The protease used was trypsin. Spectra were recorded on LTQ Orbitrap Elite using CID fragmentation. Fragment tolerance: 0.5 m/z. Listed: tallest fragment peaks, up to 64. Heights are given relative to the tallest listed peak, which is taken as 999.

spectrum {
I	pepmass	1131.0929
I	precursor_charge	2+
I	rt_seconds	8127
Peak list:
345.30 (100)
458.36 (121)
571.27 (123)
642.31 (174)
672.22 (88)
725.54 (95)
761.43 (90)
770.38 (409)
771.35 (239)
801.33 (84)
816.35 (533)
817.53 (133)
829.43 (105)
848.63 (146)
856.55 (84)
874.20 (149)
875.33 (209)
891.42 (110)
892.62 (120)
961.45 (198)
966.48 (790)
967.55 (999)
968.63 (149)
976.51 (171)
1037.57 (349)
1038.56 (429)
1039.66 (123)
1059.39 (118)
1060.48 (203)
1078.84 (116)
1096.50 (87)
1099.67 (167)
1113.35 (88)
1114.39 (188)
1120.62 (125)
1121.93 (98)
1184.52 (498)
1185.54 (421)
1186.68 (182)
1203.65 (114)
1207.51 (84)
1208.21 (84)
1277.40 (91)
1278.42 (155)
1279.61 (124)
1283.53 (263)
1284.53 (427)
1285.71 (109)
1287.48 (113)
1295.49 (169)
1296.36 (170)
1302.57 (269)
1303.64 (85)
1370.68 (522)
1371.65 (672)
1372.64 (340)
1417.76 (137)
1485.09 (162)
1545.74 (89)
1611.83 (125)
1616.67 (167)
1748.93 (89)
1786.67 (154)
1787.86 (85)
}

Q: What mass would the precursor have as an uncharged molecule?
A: 2260.171 Da; that is (m/z − 1.00728) times 2.

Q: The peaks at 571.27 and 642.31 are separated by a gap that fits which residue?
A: Taking the difference yields 71.04, in agreement with alanine (A), residue mass 71.04.

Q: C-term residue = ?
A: Arginine [R].

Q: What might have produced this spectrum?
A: MTDSNTQLSVM[Oxidation]APVGAALLGLR, probability 0.99

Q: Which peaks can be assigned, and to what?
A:
y(5): 571.27
y(6): 642.31
y(8): 770.38
y(8) isotope: 771.35
b(8)-NH3: 874.20
b(8): 891.42
y(10): 966.48
y(11): 1037.57
b(10)-H2O: 1059.39
b(10)-NH3: 1060.48
precursor-H2O 2+: 1121.93
y(12): 1184.52
y(12) isotope: 1185.54
b(12)-H2O: 1277.40
b(12)-NH3: 1278.42
b(12)-NH3 isotope: 1279.61
y(13): 1283.53
b(12): 1295.49
b(12) isotope: 1296.36
y(14): 1370.68
y(16): 1611.83
b(18)-NH3: 1786.67
b(18)-NH3 isotope: 1787.86

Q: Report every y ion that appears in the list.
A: y5, y6, y8, y10, y11, y12, y13, y14 and y16.